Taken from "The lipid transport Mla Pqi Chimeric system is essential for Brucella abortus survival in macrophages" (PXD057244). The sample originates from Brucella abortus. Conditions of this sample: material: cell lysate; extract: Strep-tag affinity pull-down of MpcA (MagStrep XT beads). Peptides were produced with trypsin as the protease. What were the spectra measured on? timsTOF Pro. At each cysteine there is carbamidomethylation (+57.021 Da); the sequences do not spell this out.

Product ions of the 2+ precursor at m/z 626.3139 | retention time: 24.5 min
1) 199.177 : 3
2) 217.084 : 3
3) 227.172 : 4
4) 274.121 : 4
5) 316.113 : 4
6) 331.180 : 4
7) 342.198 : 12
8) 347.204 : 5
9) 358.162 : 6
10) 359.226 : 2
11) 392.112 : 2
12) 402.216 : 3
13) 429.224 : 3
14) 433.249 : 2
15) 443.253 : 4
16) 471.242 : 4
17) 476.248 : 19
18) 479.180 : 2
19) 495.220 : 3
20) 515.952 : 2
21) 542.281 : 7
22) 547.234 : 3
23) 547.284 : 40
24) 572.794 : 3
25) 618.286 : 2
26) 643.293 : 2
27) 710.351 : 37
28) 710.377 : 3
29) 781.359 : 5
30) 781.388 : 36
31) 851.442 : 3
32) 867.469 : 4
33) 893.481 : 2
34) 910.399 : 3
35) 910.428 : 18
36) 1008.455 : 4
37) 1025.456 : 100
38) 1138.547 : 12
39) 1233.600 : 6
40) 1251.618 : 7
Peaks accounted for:
1025.456: y9
547.284: y5
710.351: y6
781.388: y7
476.248: y4
910.428: y8
1138.547: y10
342.198: b3
1251.618: p
542.281: b5
358.162: int. IDE
347.204: y3
316.113: int. DEA
443.253: a4
471.242: b4
227.172: b2
199.177: a2
479.180: int. DEAY
Match: LIDEAYAEATR
Certainty: 99%
Next best: n/a
Formula: C54H86N14O20 | Monoisotopic mass: 1250.6143 Da | Share of listed intensity explained: 82% | Taxon: Brucella abortus | Measured neutral mass: 1250.613 Da | Order not shown by the fragments: A9-R11